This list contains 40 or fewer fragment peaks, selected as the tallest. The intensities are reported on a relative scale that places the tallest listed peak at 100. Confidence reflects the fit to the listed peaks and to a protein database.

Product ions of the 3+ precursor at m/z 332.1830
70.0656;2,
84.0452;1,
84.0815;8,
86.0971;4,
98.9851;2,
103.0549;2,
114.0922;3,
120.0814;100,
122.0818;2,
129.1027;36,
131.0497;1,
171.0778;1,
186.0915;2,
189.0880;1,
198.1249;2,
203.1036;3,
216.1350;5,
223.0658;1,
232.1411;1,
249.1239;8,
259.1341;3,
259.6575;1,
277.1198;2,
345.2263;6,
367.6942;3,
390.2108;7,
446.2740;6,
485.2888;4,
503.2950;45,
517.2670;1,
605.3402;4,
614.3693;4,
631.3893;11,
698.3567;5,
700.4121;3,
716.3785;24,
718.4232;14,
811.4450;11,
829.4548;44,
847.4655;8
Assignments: 120.0814 (F immonium); 503.2950 (y5); 829.4548 (y8-H2O); 718.4232 (y7); 631.3893 (y6); 249.1239 (a2); 847.4655 (y8); 84.0815 (K-NH3 immonium); 446.2740 (y4); 345.2263 (y3); 216.1350 (int(SK)); 86.0971 (L/I immonium); 485.2888 (y5-H2O); 614.3693 (y6-NH3); 114.0922 (y1-H2O); 700.4121 (y7-H2O); 277.1198 (b2); 198.1249 (int(SK-H2O)); 84.0452 (E-H2O immonium)
Sequences that fit:
- FESKGTGRI (99%)
Mods: none
Formula: C43H71N13O14
Precursor mass error: +2.8 ppm
Intensity explained: 71%
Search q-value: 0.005
Protein: Transmembrane emp24 domain-containing protein 10 (TMED10, P49755)
Position in protein: 109-117
Neutral mass: 993.527 Da
Stretches of unproven order: G7-I9

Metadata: The sample was prepared from Homo sapiens. Recorded for this sample: extract: MHC class I immunoprecipitated peptides. Enzyme: none (no digestion step). The peptides were measured on orbitrap.